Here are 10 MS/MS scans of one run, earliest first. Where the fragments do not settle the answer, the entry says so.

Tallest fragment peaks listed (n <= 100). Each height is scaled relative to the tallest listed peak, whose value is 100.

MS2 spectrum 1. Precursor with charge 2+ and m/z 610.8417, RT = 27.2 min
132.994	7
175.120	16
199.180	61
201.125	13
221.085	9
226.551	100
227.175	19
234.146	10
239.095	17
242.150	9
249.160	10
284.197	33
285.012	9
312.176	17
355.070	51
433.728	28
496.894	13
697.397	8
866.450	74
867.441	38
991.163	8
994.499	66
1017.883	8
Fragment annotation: 175.120 is y1+ +R, 312.176 is y2+ +H, 866.450 is y7+, 433.728 is y7++, 994.499 is y9+ +GA, 227.175 is b2+ +LI, 284.197 is b3+ +G, 199.180 is a2+, 242.150 is internal IGA
Match: LIGAPNTLEHR
Confidence: confident
Calculated monoisotopic mass: 1219.6673 Da; Neutral mass: 1219.669 Da

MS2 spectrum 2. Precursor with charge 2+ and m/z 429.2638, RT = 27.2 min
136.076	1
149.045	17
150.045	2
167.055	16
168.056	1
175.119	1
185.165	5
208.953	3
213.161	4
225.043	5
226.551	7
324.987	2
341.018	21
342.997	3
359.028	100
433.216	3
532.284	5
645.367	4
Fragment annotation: 175.119 is y1+ +R, 433.216 is y5+, 532.284 is y6+ +V, 645.367 is y7+ +I, 213.161 is b2+ +VL, 185.165 is a2+
Match: VLIVGSGGR
Confidence: probable
Calculated monoisotopic mass: 856.5131 Da; Neutral mass: 856.513 Da

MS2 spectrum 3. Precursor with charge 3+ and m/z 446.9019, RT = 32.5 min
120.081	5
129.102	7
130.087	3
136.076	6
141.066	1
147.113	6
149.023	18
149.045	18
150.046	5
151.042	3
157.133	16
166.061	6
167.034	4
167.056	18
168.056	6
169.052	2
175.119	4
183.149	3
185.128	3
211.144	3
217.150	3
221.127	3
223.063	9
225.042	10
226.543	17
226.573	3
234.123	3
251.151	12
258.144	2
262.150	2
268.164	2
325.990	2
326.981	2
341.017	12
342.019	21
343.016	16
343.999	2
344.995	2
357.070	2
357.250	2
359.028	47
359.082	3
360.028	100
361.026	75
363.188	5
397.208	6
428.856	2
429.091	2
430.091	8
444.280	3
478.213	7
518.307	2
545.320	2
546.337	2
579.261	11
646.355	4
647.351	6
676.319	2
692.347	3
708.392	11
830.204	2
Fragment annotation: 147.113 is y1+ +K, 363.188 is y3+ +SE, 478.213 is y4+ +D, 579.261 is y5+ +T, 692.347 is y6+ +L, 251.151 is b2+ +IH, 518.307 is b5+ +PLG, 647.351 is b6+ +E, 129.102 is y1-H2O+, 130.087 is y1-NH3+, 258.144 is y2-H2O+
Match: IHPLGELTDSEK
Confidence: probable
Calculated monoisotopic mass: 1337.6827 Da; Neutral mass: 1337.684 Da

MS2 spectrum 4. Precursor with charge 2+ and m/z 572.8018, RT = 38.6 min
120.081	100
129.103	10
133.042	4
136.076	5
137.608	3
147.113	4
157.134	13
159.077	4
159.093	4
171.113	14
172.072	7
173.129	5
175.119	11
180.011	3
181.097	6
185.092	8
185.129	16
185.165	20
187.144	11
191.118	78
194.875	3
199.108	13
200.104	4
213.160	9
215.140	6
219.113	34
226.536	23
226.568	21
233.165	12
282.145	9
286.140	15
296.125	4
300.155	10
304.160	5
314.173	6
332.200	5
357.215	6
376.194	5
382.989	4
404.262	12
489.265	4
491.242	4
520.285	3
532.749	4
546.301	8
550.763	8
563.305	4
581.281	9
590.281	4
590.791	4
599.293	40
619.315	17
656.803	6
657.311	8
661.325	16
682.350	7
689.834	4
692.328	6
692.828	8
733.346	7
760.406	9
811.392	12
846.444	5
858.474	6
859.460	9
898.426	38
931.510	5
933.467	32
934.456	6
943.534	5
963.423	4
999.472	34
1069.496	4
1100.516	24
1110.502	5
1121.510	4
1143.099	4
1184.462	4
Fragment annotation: 175.119 is y1+ +R, 376.194 is y4+ +GSG, 546.301 is y6+ +AV, 661.325 is y7+ +D, 859.460 is y9+ +VV, 171.113 is b2+ +IG, 286.140 is b3+ +D
Match: IGDVVDAVGSGR
Confidence: probable
Calculated monoisotopic mass: 1143.5884 Da; Neutral mass: 1143.589 Da

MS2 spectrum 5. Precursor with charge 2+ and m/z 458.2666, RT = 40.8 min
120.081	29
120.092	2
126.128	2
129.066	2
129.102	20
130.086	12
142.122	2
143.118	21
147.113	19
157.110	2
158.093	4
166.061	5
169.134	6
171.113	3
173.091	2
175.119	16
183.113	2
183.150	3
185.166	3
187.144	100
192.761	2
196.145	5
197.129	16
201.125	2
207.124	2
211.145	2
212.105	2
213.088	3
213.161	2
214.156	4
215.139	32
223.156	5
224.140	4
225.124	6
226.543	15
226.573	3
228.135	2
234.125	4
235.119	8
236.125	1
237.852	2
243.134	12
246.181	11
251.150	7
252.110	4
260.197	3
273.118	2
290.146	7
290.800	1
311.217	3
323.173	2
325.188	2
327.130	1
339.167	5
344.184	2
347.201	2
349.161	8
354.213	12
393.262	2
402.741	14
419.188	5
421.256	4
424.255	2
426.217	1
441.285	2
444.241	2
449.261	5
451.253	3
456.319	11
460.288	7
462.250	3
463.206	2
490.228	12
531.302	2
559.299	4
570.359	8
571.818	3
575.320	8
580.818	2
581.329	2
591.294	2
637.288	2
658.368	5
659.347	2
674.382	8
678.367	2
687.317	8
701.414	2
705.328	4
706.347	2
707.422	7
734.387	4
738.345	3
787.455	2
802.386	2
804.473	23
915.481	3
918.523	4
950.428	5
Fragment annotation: 175.119 is y1+ +R, 347.201 is y3+ +TA, 460.288 is y4+ +L, 575.320 is y5+ +D, 674.382 is y6+ +V, 787.455 is y7+ +L, 157.110 is y1-H2O+, 158.093 is y1-NH3+, 224.140 is b2-H2O+, 225.124 is b2-NH3+, 214.156 is a2+, 449.261 is prec-H2O++
Match: QLVDLTAR
Confidence: probable
Calculated monoisotopic mass: 914.5185 Da; Neutral mass: 914.519 Da
Likely co-fragmented peptide: TLELNPHNPIVK, charge 3, m/z 458.93; its peaks: 147.113 is y1+, 215.139 is b2+, 246.181 is y2+, 344.184 is b3+, 456.319 is y4+, 570.359 is y5+, 707.422 is y6+, 804.473 is y7+

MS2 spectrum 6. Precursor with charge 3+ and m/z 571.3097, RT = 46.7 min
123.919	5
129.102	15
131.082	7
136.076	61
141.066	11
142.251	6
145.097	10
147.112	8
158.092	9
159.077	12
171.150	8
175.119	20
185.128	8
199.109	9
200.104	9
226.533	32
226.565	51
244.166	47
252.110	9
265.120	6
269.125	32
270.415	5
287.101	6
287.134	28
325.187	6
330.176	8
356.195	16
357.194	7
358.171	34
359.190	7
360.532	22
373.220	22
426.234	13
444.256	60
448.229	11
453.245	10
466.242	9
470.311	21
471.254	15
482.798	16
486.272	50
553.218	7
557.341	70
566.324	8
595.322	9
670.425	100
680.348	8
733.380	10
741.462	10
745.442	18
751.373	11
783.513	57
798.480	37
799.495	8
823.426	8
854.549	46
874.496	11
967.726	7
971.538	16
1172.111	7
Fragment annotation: 175.119 is y1+ +R, 470.311 is y4+ +PVV, 741.462 is y7+ +GLT, 798.480 is y8+ +G, 252.110 is b2+ +HN, 466.242 is b4+ +IT, 751.373 is b7+ +PTS, 158.092 is y1-NH3+, 448.229 is b4-H2O+, 136.076 is immonium Y
Match: HNITPTSYGGLTPVVR
Confidence: probable
Calculated monoisotopic mass: 1710.9053 Da; Neutral mass: 1710.907 Da
Likely co-fragmented peptide: GTQALILAPTR, charge 2, m/z 570.84; its peaks: 159.077 is b2+, 287.134 is b3+, 358.171 is b4+, 373.220 is y3+, 444.256 is y4+, 471.254 is b5+, 557.341 is y5+, 670.425 is y6+, 783.513 is y7+, 854.549 is y8+

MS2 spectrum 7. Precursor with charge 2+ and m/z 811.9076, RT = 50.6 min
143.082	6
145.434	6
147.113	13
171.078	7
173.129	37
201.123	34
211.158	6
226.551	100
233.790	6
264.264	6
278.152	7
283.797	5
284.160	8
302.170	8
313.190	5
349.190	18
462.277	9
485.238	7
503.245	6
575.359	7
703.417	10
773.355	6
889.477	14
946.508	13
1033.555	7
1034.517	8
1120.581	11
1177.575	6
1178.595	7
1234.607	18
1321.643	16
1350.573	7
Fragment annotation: 147.113 is y1+ +K, 278.152 is y2+ +M, 349.190 is y3+ +A, 462.277 is y4+ +I, 575.359 is y5+ +L, 703.417 is y7+ +GA, 889.477 is y9+ +GE, 946.508 is y10+ +G, 1120.581 is y12+ +SS, 1177.575 is y13+ +G, 1234.607 is y14+ +G, 1321.643 is y15+ +S, 201.123 is b2+ +SL, 302.170 is b3+ +T, 503.245 is b6+ +SGG, 284.160 is b3-H2O+, 485.238 is b6-H2O+, 173.129 is a2+
Match: SLTSGGSSGGEGALIAMK
Confidence: confident
Calculated monoisotopic mass: 1621.7981 Da; Neutral mass: 1621.801 Da

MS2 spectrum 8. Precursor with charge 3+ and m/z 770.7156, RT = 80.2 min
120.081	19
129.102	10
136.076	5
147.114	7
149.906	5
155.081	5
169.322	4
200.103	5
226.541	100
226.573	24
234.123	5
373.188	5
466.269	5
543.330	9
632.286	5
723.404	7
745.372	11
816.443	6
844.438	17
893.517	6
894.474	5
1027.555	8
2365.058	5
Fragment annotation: 147.114 is y1+ +K, 466.269 is y4+ +FTA, 723.404 is y7+ +SGI, 893.517 is y9+ +GL, 373.188 is b3+ +RTD, 632.286 is b5+ +C[+57.0215]V, 745.372 is b6+ +L, 844.438 is b7+ +V, 129.102 is y1-H2O+, 816.443 is a7+, 120.081 is immonium F
Match: RTDC[+57.0215]VLVVDDDEGLSGIFTAK
Confidence: probable
Calculated monoisotopic mass: 2309.1209 Da; Neutral mass: 2309.125 Da

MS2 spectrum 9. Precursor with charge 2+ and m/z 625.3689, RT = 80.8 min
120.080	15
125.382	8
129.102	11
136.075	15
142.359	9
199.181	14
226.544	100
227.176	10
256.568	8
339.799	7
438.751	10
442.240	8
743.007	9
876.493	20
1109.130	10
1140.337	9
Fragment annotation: 876.493 is y7+, 438.751 is y7++, 227.176 is b2+ +IL, 199.181 is a2+, 120.080 is immonium F, 136.075 is immonium Y
Match: ILFPTLQYVR
Confidence: possible
Neutral mass: 1248.723 Da

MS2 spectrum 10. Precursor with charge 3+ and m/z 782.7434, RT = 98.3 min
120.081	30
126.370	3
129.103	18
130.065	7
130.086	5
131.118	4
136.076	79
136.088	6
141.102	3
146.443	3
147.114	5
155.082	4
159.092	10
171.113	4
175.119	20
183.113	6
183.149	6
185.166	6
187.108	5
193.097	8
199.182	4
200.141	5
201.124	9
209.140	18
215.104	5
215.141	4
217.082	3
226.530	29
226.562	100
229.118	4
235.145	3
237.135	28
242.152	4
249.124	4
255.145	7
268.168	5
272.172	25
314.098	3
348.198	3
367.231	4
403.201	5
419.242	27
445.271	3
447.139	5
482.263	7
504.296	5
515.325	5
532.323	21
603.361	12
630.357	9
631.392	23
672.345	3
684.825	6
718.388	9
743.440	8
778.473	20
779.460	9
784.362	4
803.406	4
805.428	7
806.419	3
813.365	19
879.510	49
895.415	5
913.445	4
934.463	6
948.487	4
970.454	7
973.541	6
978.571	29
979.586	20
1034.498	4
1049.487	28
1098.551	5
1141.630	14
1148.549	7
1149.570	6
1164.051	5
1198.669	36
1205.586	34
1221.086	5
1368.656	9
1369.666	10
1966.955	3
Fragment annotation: 175.119 is y1+ +R, 272.172 is y2+ +P, 419.242 is y3+ +F, 532.323 is y4+ +L, 631.392 is y5+ +V, 778.473 is y6+ +F, 879.510 is y7+ +T, 978.571 is y8+ +V, 1141.630 is y9+ +Y, 1198.669 is y10+ +G, 237.135 is b2+ +HV, 504.296 is b5+ +PGL, 603.361 is b6+ +V, 718.388 is b7+ +D, 805.428 is b8+ +S, 934.463 is b9+ +E, 1049.487 is b10+ +D, 1148.549 is b11+ +V, 1205.586 is b12+ +G, 1368.656 is b13+ +Y, 684.825 is b13++, 255.145 is y2-NH3+, 806.419 is y14-NH3++, 913.445 is y16-NH3++, 209.140 is a2+, 155.082 is internal PG, 171.113 is internal GL, 183.113 is internal VT-H2O, 187.108 is internal VD-CO, 201.124 is internal VT, 215.104 is internal VD, 217.082 is internal SE, 249.124 is internal TF, 268.168 is internal PGL, 447.139 is internal DSED, 482.263 is internal PGLVD, 120.081 is immonium F, 136.076 is immonium Y, 1369.666 is b13+ M+1
Match: HVPGLVDSEDVGYVTFVLFPR
Confidence: confident
Calculated monoisotopic mass: 2345.2056 Da; Neutral mass: 2345.208 Da

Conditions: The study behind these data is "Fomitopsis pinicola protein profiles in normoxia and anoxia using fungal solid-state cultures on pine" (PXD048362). Sample source (organism): Fomitopsis pinicola. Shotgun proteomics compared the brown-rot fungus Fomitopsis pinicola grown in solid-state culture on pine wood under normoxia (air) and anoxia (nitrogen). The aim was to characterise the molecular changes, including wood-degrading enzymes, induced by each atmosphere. Protein digestion was performed with trypsin. Instrument for these spectra: Orbitrap Exploris 480.